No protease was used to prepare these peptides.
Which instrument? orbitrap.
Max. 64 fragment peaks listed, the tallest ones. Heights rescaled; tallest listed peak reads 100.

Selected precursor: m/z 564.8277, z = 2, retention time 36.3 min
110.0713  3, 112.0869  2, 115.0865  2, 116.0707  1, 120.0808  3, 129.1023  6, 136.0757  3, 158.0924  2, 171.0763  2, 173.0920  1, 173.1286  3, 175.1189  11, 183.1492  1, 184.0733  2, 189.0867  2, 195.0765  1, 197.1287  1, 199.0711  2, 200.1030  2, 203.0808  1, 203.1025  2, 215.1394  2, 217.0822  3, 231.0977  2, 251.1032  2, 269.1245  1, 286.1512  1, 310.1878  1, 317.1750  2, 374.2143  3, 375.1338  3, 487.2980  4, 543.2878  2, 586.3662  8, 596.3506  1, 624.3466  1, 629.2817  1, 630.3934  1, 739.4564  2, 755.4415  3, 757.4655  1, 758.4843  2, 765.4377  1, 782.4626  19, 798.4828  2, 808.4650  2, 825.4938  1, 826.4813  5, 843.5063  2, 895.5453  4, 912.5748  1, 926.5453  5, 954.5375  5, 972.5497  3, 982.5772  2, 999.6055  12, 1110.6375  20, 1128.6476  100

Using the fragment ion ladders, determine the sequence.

The precursor ion (m/z 564.8277, charge 2+) has a neutral mass of 1127.641 Da.

Reading from the C-terminal end, the y series starts at water plus a proton (19.018):
y1 175.1189: +156.1011 = R
y3 374.2143: +199.0954 = possibly A + Q
y4 487.2980: +113.0837 = L/I
y5 586.3662: +99.0682 = V
y ion 912.5748: +326.2086 = a gap that this step does not resolve
y ion 999.6055: +87.0307 = S
From the last y ion to the whole peptide (MH+): 129.04 = E

Stepping through the b ions from the N-terminus, beginning from a proton (1.007):
b2 217.0822: +216.0749 = possibly C + L/I, or D + T, or E + S
b ion 543.2878: +326.2056 = a gap that this step does not resolve
b ion 755.4415: +212.1537 = possibly L/I + V
b ion 826.4813: +71.0398 = A
b ion 954.5375: +128.0562 = Q
From the end of the b ladder to the whole peptide (MH+, less water): 156.10 = R

Reading, N- to C-terminus: ES{326.2056}VLAQR (unresolved stretches are given as masses). L = Leu or Ile.

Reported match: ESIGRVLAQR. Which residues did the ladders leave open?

326.2056 = IGR (calculated 326.207)
The peptide's calculated mass is 1127.641 Da.

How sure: 0.99
Annotation:
  112.0869 imm(R-NH3)
  158.0924 y1-NH3
  175.1189 y1
  189.0867 a2
  199.0711 b2-H2O
  217.0822 b2
  286.1512 y2-NH3
  374.2143 y3
  487.2980 y4
  543.2878 b5
  586.3662 y5
  624.3466 b6-H2O
  755.4415 b7
  782.4626 y7-NH3
  798.4828 a8
  808.4650 b8-H2O
  826.4813 b8
  895.5453 y8-NH3
  912.5748 y8
  926.5453 a9
  954.5375 b9
  982.5772 y9-NH3
  999.6055 y9
  1128.6476 prec